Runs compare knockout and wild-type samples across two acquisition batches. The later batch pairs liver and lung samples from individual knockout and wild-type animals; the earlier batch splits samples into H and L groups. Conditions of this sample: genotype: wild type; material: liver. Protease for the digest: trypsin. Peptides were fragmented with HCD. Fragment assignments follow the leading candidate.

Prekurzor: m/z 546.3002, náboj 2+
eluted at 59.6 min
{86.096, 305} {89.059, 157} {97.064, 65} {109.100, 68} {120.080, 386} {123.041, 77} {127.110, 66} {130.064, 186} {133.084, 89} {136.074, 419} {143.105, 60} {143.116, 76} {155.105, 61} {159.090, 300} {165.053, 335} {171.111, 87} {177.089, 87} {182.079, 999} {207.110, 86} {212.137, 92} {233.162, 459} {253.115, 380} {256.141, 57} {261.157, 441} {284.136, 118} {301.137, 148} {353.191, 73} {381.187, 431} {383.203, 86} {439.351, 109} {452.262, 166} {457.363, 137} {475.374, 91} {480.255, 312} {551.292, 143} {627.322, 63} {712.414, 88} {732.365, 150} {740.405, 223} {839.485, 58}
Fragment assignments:
86.096 → L/I immonium
120.080 → F immonium
136.074 → Y immonium
143.116 → int VA-CO
159.090 → W immonium
171.111 → int VA
182.079 → y(1)
233.162 → a(2)
253.115 → y(2)
256.141 → int PW-CO
261.157 → b(2)
284.136 → int PW
381.187 → int PPW
383.203 → int PWV
480.255 → int VPPW
551.292 → int PPWVA
712.414 → a(6)
732.365 → y(6)
740.405 → b(6)
Best hit: FLVPPWVAY
Reliability: 99%
Lower-ranked matches: none found
Molecular formula: C58H78N10O11 | Monoisotopic mass: 1090.5852 Da | Mass error: +0.6 ppm | Intensity explained: 71% | Measured neutral mass: 1090.586 Da | Peptide ends: one end was not made by the enzyme | Order taken from the database: F1-L2, P4-W6